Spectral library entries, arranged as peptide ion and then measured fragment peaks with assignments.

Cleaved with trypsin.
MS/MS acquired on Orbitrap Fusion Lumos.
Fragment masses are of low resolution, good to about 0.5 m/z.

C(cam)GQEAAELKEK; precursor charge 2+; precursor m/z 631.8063
1. "127.15","22"
2. "129.08","61" y1-H2O
3. "130.23","19"
4. "133.07","45" a1
5. "147.17","37" y1
6. "186.21","25"
7. "190.21","21" a2
8. "201.02","29"
9. "218.10","90" b2
10. "235.16","32"
11. "240.14","40"
12. "242.19","33"
13. "258.16","48"
14. "272.02","17"
15. "276.17","55" y2
16. "329.08","34" b3-NH3
17. "346.12","60" b3
18. "385.20","16"
19. "401.16","16"
20. "404.22","43" y3
21. "456.96","22" b4-H2O
22. "472.17","19"
23. "475.01","29" b4
24. "499.40","20" y4-H2O
25. "508.38","19"
26. "514.33","39"
27. "517.24","30" y4
28. "537.74","15"
29. "551.77","21" y10^2
30. "553.39","21"
31. "571.28","17"
32. "614.39","40"
33. "622.80","36" prec-H2O^2
34. "623.51","36"
35. "646.43","30" y5
36. "717.49","100" y6
37. "728.24","16" b7-H2O
38. "788.38","72" y7
39. "899.41","38"
40. "917.46","74" y8
How sure: high

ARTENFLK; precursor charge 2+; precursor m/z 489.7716
1. "120.10","60" F immonium
2. "129.15","33" y1-H2O
3. "130.11","43" y1-NH3
4. "136.11","14"
5. "137.09","4"
6. "147.14","48" y1
7. "211.14","8" b2-NH3
8. "229.91","4"
9. "242.20","5" y2-H2O
10. "260.21","25" y2
11. "264.08","3"
12. "286.77","8" b5^2
13. "329.06","6" b3
14. "337.59","11"
15. "346.12","20"
16. "351.42","6"
17. "360.14","7"
18. "394.09","4"
19. "407.10","3" y3
20. "445.70","5"
21. "458.09","13" b4
22. "463.42","5"
23. "472.13","6"
24. "475.22","4"
25. "481.18","10"
26. "544.12","7"
27. "572.28","87" b5
28. "691.37","81"
29. "692.34","4"
30. "702.62","4"
31. "718.43","5"
32. "719.30","100" b6
33. "720.24","7" b6 13C
34. "728.31","3"
35. "751.47","7" y6
36. "804.45","50"
37. "815.32","6" b7-NH3
38. "832.39","40" b7
39. "849.41","6"
40. "850.45","7"
How sure: high

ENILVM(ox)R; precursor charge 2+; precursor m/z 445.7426
1. "102.13","13" a1
2. "110.09","26"
3. "120.12","18"
4. "129.02","11"
5. "130.09","12"
6. "147.02","10"
7. "159.13","28"
8. "166.26","14"
9. "173.18","10"
10. "175.10","27" y1
11. "187.13","11"
12. "199.20","15"
13. "209.14","10"
14. "216.08","13" a2
15. "226.09","33" b2-H2O
16. "227.17","13"
17. "244.13","45" b2
18. "258.18","20"
19. "286.36","13"
20. "294.17","27"
21. "311.00","26"
22. "322.19","28" y2
23. "334.90","15"
24. "339.12","26" b3-H2O
25. "357.21","88" b3
26. "375.28","14"
27. "407.22","12"
28. "421.20","64" y3
29. "456.95","13"
30. "470.29","100" b4
31. "474.13","9"
32. "531.35","12"
33. "534.36","66" y4
34. "561.27","14"
35. "571.30","35"
36. "583.40","42"
37. "617.18","14"
38. "647.34","22" y5
39. "697.08","9"
40. "777.36","13"
How sure: high

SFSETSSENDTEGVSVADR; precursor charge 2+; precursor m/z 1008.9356
1. "120.12","21" F immonium
2. "175.14","73" y1
3. "207.01","88" a2
4. "217.03","59" b2-H2O
5. "235.21","57" b2
6. "236.18","19"
7. "241.13","17"
8. "272.13","19" y2-H2O
9. "277.08","26"
10. "290.21","18" y2
11. "299.99","39"
12. "304.03","57" b3-H2O
13. "305.07","21"
14. "322.22","27" b3
15. "344.18","23" y3-NH3
16. "361.11","45" y3
17. "362.18","26"
18. "369.14","24"
19. "373.11","27"
20. "420.18","17"
21. "433.08","22" b4-H2O
22. "442.00","22"
23. "460.28","19" y4
24. "502.23","22"
25. "517.15","20"
26. "547.25","100" y5
27. "548.29","35" y5 13C
28. "613.28","19"
29. "621.21","42" b6-H2O
30. "631.83","22"
31. "703.30","87" y7
32. "704.29","22" y7 13C
33. "749.44","30"
34. "815.51","21"
35. "832.32","20" y8
36. "833.34","24"
37. "913.27","27"
38. "933.38","46" y9
39. "934.32","44"
40. "965.44","18" y18^2
How sure: high